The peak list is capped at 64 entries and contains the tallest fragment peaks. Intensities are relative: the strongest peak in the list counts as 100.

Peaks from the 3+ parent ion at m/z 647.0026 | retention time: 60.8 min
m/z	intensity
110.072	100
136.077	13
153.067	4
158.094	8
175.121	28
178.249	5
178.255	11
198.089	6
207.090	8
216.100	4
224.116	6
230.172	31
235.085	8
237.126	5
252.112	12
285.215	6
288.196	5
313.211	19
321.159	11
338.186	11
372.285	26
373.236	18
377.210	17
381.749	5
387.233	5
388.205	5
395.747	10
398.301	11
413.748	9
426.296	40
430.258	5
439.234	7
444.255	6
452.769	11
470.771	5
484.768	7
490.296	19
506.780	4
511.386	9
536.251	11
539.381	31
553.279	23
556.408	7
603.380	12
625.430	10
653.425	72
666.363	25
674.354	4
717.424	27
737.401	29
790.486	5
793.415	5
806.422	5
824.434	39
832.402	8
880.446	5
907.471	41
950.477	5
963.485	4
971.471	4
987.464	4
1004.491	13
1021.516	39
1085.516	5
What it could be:
1. (tmt)-M(ox)IINHNM(ox)SAINTYR: high
Monoisotopic mass: 1937.9654 Da
Backbone bonds with an ion: 13 of 13
Source protein: Flagellin (Dhaf_4189, B8FTV4)
Residues: 1-14
Observed mass: 1937.986 Da
Order taken from the database: none
Peak identities:
| m/z | ion |
|---|---|
| 175.121 | y1 |
| 338.186 | y2 |
| 439.234 | y3 |
| 553.279 | y4 |
| 666.363 | y5 |
| 737.401 | y6 |
| 824.434 | y7 |
| 971.471 | y8 |
| 1085.516 | y9 |
| 377.210 | b1 |
| 490.296 | b2 |
| 603.380 | b3 |
| 717.424 | b4 |
| 484.768 | b6^2 |
| 158.094 | y1-NH3 |
| 321.159 | y2-NH3 |
| 536.251 | y4-NH3 |
| 806.422 | y7-H2O |
| 907.471 | y8-CH4SO |
| 1021.516 | y9-CH4SO |
| 426.296 | b2-CH4SO |
| 539.381 | b3-CH4SO |
| 653.425 | b4-CH4SO |
| 790.486 | b5-CH4SO |
| 198.089 | internal NT-H2O |
| 216.100 | internal NT |
| 224.116 | internal NH-CO |
| 252.112 | internal NH |
| 110.072 | immonium H |
| 136.077 | immonium Y |
| 230.172 | intact tag |

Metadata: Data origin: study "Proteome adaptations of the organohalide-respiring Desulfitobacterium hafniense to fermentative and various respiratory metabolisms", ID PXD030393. Source species: Desulfitobacterium hafniense DCB-2. Recorded for this sample: strain: DCB-2; material: cells; extract: OFF-Gel peptide fraction; fraction: 12. enzyme=trypsin. Note that the data were acquired on Orbitrap Fusion Lumos with HCD fragmentation.